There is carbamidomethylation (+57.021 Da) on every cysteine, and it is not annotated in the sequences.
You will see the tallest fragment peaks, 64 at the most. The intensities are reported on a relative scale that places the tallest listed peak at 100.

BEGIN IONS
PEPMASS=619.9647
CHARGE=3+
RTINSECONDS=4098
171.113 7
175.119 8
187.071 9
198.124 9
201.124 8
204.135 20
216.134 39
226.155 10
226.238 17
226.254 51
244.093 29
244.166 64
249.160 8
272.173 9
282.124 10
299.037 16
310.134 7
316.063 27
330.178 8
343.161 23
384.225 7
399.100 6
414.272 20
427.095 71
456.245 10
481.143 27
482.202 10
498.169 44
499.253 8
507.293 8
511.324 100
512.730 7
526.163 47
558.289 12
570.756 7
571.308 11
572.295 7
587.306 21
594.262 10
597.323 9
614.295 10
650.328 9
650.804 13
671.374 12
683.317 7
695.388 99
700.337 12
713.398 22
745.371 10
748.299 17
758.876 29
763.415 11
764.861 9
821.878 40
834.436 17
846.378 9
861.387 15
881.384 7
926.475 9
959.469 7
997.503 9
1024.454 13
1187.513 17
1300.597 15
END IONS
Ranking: {"SKNEVLYYLEHGT[Phospho]PK": 0.99}
Modifications: phosphorylation on T13
Chemical formula: C81H125N20O28P
Calculated mass: 1856.8710 Da
Error: +0.7 ppm
Explained intensity: 41%
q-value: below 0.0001
Precursor neutral mass: 1856.872 Da
Stretches of unproven order: S1-K2, G12-T13, P14-K15
Assigned peaks:
  244.166 y(2)
  482.202 y(4)
  310.134 y(5)²⁺
  748.299 y(6)
  861.387 y(7)
  1024.454 y(8)
  512.730 y(8)²⁺
  1187.513 y(9)
  594.262 y(9)²⁺
  1300.597 y(10)
  650.804 y(10)²⁺
  700.337 y(11)²⁺
  764.861 y(12)²⁺
  821.878 y(13)²⁺
  216.134 b(2)
  330.178 b(3)
  558.289 b(5)
  671.374 b(6)
  834.436 b(7)
  997.503 b(8)
  499.253 b(8)²⁺
  226.155 y(2)-H2O
  384.225 y(4)-H3PO4
  650.328 y(6)-H3PO4
  763.415 y(7)-H3PO4
  926.475 y(8)-H3PO4
  198.124 b(2)-H2O
  758.876 b(13)-H3PO4²⁺
  587.306 parent-H3PO4³⁺
  614.295 parent-NH3³⁺
  343.161 int(NEV)
  456.245 int(NEVL)

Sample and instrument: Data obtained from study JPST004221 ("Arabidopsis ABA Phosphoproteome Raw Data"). Sample: Arabidopsis thaliana. The sample: strain: Col-0; genotype: wild type; material: shoot; treatment: abscisic acid (ABA); dose: 50 µM; time: 90 min; extract: phosphopeptide enrichment (HAMMOC). enzyme=trypsin. MS2 spectra: HCD, acquired on Q Exactive.